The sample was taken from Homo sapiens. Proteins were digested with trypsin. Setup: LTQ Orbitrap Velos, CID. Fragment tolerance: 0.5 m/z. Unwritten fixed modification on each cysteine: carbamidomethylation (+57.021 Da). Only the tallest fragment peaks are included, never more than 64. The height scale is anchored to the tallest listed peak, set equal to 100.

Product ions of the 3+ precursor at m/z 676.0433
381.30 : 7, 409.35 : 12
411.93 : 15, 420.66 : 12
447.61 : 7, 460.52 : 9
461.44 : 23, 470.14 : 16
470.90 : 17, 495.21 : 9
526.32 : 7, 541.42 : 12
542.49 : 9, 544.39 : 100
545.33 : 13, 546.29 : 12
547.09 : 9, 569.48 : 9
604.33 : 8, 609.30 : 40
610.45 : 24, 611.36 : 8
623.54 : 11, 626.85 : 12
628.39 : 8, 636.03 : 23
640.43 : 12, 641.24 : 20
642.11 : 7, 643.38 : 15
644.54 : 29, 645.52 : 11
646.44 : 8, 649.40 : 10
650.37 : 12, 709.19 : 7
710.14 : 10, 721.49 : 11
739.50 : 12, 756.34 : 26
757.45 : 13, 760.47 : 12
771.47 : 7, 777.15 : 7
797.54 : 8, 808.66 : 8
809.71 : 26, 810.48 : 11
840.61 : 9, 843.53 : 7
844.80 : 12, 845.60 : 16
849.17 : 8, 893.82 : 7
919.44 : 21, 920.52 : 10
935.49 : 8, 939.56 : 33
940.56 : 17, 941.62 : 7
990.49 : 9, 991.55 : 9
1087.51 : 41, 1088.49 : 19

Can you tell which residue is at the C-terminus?
Residue: arginine (R).

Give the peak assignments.
544.39 y9^2, 1087.51 y9, 609.30 y5, 939.56 b9, 644.54 y11^2, 756.34 y6, 461.44 b9-18^2, 636.03 b12^2, 919.44 y7, 1088.49 y9 M+1, 940.56 b9 M+1, 470.14 b9^2 or b4, 757.45 y6 M+1, 739.50 b7, 640.43 b6, 541.42 b5, 721.49 b7-18, 920.52 y7 M+1, 840.61 b8, 495.21 y4, 990.49 y8

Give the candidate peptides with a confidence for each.
  K[Label:2H(4)]VTHAVVTVPAYFNDAQR[Label:13C(6)] | confident

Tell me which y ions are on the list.
y4, y5, y6, y7, y8, y9 and y11.

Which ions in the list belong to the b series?
b5, b6, b7, b8, b9 and b12.